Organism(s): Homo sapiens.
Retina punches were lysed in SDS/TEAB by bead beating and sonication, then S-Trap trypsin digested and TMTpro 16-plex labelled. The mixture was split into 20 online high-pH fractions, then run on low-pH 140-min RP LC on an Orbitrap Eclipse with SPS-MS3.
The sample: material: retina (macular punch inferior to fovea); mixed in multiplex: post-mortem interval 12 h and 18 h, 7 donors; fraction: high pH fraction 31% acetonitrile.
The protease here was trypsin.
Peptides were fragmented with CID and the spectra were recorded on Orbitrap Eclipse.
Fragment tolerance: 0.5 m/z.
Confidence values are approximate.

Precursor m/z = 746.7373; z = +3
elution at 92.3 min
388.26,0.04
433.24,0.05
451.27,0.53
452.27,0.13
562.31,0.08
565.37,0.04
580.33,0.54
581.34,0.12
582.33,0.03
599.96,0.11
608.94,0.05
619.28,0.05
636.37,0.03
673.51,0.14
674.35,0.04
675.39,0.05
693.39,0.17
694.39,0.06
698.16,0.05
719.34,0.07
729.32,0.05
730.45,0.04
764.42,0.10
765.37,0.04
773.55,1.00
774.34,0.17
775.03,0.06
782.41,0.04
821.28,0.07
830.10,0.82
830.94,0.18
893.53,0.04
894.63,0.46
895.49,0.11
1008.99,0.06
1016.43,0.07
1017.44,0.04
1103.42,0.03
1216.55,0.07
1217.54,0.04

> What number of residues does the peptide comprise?
14 residues in total.

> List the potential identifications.
[+304.2071]-FLGC[+57.0215]SFSLEEALEK[+304.2071] - 99%

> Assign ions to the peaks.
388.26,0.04 [none]
433.24,0.05 [y1-H2O]
451.27,0.53 [y1]
452.27,0.13 [none]
562.31,0.08 [y2-H2O]
565.37,0.04 [b2]
580.33,0.54 [y2]
581.34,0.12 [y2 iso1]
582.33,0.03 [none]
599.96,0.11 [b8-H2O 2+]
608.94,0.05 [b8 2+]
619.28,0.05 [none]
636.37,0.03 [none]
673.51,0.14 [b9 2+]
674.35,0.04 [none]
675.39,0.05 [y3-H2O]
693.39,0.17 [y3]
694.39,0.06 [y3 iso1]
698.16,0.05 [none]
719.34,0.07 [none]
729.32,0.05 [none]
730.45,0.04 [none]
764.42,0.10 [y4]
765.37,0.04 [y4 iso1]
773.55,1.00 [b11 2+]
774.34,0.17 [none]
775.03,0.06 [none]
782.41,0.04 [b4]
821.28,0.07 [none]
830.10,0.82 [b12 2+]
830.94,0.18 [none]
893.53,0.04 [y5]
894.63,0.46 [b13 2+]
895.49,0.11 [none]
1008.99,0.06 [none]
1016.43,0.07 [b6]
1017.44,0.04 [b6 iso1]
1103.42,0.03 [b7]
1216.55,0.07 [b8]
1217.54,0.04 [b8 iso1]

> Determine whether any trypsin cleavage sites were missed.
No, none.